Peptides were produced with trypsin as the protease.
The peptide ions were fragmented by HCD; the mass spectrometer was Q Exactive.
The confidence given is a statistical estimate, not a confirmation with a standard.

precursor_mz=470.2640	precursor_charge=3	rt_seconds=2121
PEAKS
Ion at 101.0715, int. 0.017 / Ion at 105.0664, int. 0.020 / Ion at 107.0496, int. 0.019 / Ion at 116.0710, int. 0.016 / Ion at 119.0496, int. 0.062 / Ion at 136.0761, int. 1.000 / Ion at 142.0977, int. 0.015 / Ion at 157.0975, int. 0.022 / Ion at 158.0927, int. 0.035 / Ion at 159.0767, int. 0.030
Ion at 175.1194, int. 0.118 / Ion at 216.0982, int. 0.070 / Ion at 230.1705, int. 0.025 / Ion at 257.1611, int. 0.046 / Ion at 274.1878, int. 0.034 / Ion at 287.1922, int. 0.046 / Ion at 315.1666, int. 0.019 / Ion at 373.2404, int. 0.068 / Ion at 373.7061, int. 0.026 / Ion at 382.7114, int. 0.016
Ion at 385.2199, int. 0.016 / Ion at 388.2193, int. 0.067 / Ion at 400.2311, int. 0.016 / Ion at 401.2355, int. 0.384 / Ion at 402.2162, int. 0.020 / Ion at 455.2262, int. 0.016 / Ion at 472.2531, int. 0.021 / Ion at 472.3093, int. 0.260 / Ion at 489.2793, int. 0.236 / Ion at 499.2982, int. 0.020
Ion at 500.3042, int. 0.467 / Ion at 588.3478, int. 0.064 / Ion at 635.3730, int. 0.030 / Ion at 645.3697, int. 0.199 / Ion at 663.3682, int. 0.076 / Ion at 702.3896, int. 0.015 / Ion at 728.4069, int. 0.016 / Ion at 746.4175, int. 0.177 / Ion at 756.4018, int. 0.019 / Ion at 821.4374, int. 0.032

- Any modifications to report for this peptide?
  Yes: a TMT 6/10/11-plex tag on the N-terminus.

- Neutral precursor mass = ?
  1407.770 Da, found by subtracting 1.00728 from the m/z and multiplying the difference by 3.

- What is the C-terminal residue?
  R = arginine.

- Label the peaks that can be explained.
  {"175.1194": "y1", "274.1878": "y2", "489.2793": "y4", "588.3478": "y5", "645.3697": "y6", "746.4175": "y7", "287.1922": "b1", "401.2355": "b2", "500.3042": "b3", "663.3682": "b4", "821.4374": "b6", "158.0927": "y1-NH3", "257.1611": "y2-NH3", "385.2199": "y3-NH3", "472.2531": "y4-NH3", "728.4069": "y7-H2O", "373.2404": "a2", "472.3093": "a3", "635.3730": "a4", "157.0975": "int(GV)", "159.0767": "int(TG)", "216.0982": "int(SQ)", "315.1666": "int(VSQ)", "101.0715": "imm Q", "136.0761": "imm Y", "230.1705": "cleaved tag"}

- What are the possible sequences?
  [+229.1629]-GNVYTGVSQVR
Probability: 0.99

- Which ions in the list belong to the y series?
  y1, y2, y4, y5, y6 and y7.

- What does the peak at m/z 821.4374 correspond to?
  Peak at m/z 821.4374, assigned b6: the first 6 residues (GNVYTG), charge 1+.

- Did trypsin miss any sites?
  There are none.

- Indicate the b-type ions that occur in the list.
  b1, b2, b3, b4 and b6.